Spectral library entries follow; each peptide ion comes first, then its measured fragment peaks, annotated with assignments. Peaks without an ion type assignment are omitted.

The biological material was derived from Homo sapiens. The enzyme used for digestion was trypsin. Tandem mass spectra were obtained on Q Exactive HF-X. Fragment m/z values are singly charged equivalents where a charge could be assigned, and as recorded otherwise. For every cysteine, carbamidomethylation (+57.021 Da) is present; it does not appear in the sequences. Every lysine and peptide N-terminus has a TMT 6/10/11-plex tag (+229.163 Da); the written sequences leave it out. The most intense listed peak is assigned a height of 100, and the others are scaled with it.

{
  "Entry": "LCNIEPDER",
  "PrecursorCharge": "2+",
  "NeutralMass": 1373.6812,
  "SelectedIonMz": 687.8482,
  "mz": [133.043,158.092,175.119,213.087,227.103,230.170,286.151,287.135,304.162,315.259,343.254,499.215,503.286,516.241,617.328,702.417,730.412,831.461,859.455,1032.440,1071.533,1374.688],
  "RelativeIntensity": [5.2,5.3,35.3,5.3,3.9,52.5,3.9,5.2,100.0,7.4,13.6,7.9,5.5,13.0,16.9,10.4,11.2,6.4,22.0,4.6,19.9,39.7],
  "label": ["imm(C(cam))","y1-NH3+","y1+","int. PD","int. EP","tag ion","y2-H2O+","y2-NH3+","y2+","a1+","b1+","y4-NH3+","b2+","y4+","b3+","a4+","b4+","a5+","b5+","y8+","b7+","precursor+"]
}
Confidence in the match: 0.99

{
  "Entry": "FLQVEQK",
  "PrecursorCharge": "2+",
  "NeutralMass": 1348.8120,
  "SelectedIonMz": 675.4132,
  "mz": [101.071,120.081,230.170,349.243,376.275,377.238,490.322,504.334,618.381,633.377,717.449,732.446,846.492,1349.821],
  "RelativeIntensity": [12.4,6.8,100.0,8.3,48.7,18.4,9.9,12.2,14.5,9.9,6.3,7.3,8.3,31.2],
  "label": ["imm(Q)","imm(F)","tag ion","a1+","y1+","b1+","b2+","y2+","b3+","y3+","b4+","y4+","b5+","precursor+"]
}
Confidence in the match: 0.99